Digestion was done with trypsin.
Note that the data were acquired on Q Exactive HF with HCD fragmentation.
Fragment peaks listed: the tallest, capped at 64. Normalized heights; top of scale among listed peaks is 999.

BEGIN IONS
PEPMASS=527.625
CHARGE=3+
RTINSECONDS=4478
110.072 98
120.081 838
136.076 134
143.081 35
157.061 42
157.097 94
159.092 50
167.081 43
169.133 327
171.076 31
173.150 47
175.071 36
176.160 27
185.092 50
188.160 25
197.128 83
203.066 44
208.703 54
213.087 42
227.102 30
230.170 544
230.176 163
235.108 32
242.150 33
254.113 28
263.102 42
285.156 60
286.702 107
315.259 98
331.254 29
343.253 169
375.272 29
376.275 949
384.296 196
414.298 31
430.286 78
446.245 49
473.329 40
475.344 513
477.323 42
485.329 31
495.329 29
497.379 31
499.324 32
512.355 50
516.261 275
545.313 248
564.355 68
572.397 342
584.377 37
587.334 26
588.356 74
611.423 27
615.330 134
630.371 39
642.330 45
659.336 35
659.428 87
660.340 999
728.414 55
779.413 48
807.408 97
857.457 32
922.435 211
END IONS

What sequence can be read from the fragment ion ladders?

The precursor, m/z 527.625 with charge state 3+, has neutral mass 1579.853 Da.

The y-ion series, read from the C-terminus, with a start of 19.018 (water plus a proton):
y1 376.275: +357.257 = K(+229.16)
y2 475.344: +99.069 = V
y3 572.397: +97.053 = P
y4 659.428: +87.031 = S
Final y -> MH+: 921.43 = residues left unassigned

Reading from the N-terminal end, the b series starts at a proton (1.007):
b1 343.253: +342.246 = L/I with the terminal +229.16
b2 430.286: +87.033 = S
b3 545.313: +115.027 = D
b4 660.340: +115.027 = D
b5 807.408: +147.068 = F
b6 922.435: +115.027 = D

The matched peptide reads [TMT6plex]-LSDDFDSPVK[TMT6plex] and has a calculated mass of 1579.850 Da. These steps cannot tell L from I.

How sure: firm, 99%
What each peak is: 120.08 -> Imm-F, 157.10 -> SP-CO internal, 167.08 -> SP-H2O internal, 169.13 -> PV-CO internal, 175.07 -> SD-CO internal, 185.09 -> SP internal, 197.13 -> PV internal, 203.07 -> SD internal, 230.17 -> whole tag, 235.11 -> DF-CO internal, 263.10 -> DF internal, 286.70 -> y(3) 2+, 315.26 -> a(1), 343.25 -> b(1), 376.28 -> y(1), 430.29 -> b(2), 475.34 -> y(2), 545.31 -> b(3), 572.40 -> y(3), 642.33 -> b(4)-H2O, 659.43 -> y(4), 660.34 -> b(4), 779.41 -> a(5), 807.41 -> b(5), 922.44 -> b(6)